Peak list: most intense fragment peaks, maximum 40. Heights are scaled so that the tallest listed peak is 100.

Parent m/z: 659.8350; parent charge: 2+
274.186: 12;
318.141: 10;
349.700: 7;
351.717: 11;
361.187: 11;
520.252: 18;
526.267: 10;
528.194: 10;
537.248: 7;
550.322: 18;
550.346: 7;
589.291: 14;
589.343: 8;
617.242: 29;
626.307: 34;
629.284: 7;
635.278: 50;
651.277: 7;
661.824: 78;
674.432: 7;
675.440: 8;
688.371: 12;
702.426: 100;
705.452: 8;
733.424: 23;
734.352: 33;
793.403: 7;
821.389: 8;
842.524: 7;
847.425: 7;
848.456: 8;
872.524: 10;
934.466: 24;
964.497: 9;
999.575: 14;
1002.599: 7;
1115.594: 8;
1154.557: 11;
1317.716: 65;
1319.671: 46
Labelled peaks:
617.242: y6
589.343: b5
702.426: b6 +L
351.717: b6++
674.432: a6
528.194: internal PAEDD
Top hit: RFLATLPAEDDA - 90%
Modifications: none | Calculated mass: 1317.6565 Da | Error: -0.8 ppm | Explained intensity: 21% | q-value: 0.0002 | Protein's organism: Caulobacter vibrioides | Neutral mass: 1317.655 Da | Order taken from the database: R1-T5, P7-A12

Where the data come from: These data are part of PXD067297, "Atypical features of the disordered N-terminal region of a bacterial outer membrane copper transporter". This sample is of Caulobacter vibrioides NA1000 origin. Conditions of this sample: strain: NA1000; medium: PYE. Cleaved with trypsin. Instrument: timsTOF Pro.